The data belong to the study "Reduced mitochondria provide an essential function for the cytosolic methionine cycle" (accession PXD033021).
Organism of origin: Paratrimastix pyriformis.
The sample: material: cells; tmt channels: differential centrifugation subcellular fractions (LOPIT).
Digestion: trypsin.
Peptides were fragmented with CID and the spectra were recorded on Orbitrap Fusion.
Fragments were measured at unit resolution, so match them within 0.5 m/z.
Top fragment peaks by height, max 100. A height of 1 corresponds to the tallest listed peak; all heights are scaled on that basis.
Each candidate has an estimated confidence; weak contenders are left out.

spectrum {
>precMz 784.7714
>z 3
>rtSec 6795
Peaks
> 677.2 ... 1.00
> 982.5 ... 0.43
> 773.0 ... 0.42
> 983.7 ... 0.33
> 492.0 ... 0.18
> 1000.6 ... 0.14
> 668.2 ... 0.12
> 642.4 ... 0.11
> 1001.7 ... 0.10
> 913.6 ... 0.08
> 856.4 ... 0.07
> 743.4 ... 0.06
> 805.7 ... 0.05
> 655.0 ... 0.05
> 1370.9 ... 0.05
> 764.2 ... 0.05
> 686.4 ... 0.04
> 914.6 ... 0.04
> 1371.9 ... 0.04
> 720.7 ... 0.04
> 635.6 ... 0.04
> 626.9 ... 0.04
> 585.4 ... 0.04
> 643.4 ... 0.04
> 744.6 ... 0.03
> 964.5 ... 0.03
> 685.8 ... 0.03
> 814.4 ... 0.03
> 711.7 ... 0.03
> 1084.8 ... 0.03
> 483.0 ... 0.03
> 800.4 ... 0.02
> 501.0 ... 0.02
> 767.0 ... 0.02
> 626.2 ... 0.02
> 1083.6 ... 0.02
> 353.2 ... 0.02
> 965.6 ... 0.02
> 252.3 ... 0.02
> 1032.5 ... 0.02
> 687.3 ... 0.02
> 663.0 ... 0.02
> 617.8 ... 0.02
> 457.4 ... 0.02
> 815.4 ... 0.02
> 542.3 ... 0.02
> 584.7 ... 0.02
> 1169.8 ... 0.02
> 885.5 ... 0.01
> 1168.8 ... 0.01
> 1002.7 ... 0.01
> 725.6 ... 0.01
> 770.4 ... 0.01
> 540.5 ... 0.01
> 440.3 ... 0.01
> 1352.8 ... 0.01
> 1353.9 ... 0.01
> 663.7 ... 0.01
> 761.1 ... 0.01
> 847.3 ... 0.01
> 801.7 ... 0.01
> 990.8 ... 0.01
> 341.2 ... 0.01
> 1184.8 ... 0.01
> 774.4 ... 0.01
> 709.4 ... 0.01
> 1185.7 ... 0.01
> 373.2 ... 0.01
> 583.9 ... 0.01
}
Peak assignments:
m/z 642.4: y6+
m/z 743.4: y7+ +T
m/z 814.4: y8+ +A
m/z 982.5: y10+ +PA
m/z 492.0: y10++
m/z 1083.6: y11+ +T
m/z 677.2: y14++ +PAT
m/z 800.4: b5+
m/z 913.6: b6+ +L
m/z 1000.6: b7+ +S
m/z 635.6: b10++ +PAT
m/z 1370.9: b11+ +T
m/z 805.7: b14++ +PAA
m/z 668.2: y14-H2O++ or y14-NH3++
m/z 643.4: y6+ M+1
m/z 744.6: y7+ M+1
m/z 815.4: y8+ M+1
m/z 914.6: b6+ M+1
m/z 983.7: y10+ M+1
m/z 1001.7: b7+ M+1
m/z 1371.9: b11+ M+1
Top candidate: (tmt)-LQDTLLSPATTPAATPATTPR (0.99)
PTMs: a TMT 6/10/11-plex tag on the N-terminus
Chemical formula: C100[13C]4H175N26[15N]O34
Monoisotopic mass: 2351.2899 Da
Precursor error: +1.0 ppm
Intensity explained: 68%
Backbone bonds with an ion: 8 of 20
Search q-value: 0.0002
Species: Paratrimastix pyriformis
Precursor neutral mass: 2351.292 Da
Residues the ladder does not order: L1-L5, P8-T10, P12-A13, P16-R21